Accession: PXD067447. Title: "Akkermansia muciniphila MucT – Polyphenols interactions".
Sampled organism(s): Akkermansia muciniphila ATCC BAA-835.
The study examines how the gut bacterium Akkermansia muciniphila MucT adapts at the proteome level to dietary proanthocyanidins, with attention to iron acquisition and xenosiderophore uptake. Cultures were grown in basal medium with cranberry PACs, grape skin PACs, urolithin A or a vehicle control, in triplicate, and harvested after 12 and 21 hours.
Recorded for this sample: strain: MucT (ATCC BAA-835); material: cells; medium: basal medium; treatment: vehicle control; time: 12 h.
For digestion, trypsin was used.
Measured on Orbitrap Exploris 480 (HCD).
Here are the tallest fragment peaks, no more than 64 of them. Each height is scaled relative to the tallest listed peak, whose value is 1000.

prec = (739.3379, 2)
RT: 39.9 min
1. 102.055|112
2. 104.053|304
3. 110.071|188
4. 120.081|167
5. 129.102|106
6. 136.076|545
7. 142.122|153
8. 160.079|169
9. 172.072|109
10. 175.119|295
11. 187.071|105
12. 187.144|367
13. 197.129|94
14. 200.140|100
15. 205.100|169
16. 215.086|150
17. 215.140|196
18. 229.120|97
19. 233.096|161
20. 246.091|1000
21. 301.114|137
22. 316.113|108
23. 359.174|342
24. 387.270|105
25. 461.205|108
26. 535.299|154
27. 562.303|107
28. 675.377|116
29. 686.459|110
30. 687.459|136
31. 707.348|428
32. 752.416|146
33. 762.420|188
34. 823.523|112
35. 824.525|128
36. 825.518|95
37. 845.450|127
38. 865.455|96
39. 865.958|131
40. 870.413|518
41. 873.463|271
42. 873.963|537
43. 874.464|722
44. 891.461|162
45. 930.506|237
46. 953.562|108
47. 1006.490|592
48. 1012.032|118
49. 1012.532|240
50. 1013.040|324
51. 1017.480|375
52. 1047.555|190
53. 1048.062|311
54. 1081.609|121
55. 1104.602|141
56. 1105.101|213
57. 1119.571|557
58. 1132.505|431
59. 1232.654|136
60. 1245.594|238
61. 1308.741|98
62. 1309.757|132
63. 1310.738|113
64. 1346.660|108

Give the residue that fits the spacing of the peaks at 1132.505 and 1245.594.
They sit 113.089 apart, and that matches leucine or isoleucine (L/I) (residue mass 113.084).

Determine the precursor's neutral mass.
Taking the proton mass 1.00728 off the m/z and then multiplying by 2 gives 1476.661 Da.

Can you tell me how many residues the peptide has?
It has 12 residues.

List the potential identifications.
MTLDFYGDNVFR [90%]

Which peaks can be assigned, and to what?
y1+: 175.119
y4+: 535.299
y6+: 707.348
y7+: 870.413
y8+: 1017.480
y9+: 1132.505
y10+: 1245.594
b2+: 233.096
b4+: 461.205
b2-H2O+: 215.086
a2+: 205.100
M immonium: 104.053
F immonium: 120.081
Y immonium: 136.076

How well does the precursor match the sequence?
Since the calculated m/z is 739.3427, the error works out to -6.4 ppm.